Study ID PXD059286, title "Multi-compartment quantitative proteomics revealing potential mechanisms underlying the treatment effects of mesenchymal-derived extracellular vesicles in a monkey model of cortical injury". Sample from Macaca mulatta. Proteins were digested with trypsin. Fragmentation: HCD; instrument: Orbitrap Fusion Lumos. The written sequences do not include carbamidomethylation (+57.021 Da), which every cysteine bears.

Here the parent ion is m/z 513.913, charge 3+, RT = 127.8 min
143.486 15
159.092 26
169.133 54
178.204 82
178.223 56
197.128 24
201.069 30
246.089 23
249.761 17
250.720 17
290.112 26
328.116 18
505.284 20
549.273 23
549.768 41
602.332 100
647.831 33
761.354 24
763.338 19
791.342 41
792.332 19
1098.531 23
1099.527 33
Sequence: MNPVPDLFPPNFK plus an aluminium ion in place of three protons (+23.958 Da), site not determined (confidence 40%)
Neutral mass: 1538.717 Da
Assignments: 602.332 (y5), 549.768 (y9^2), 791.342 (b7), 647.831 (y11^2), 246.089 (b2), 1098.531 (y9), 505.284 (y4)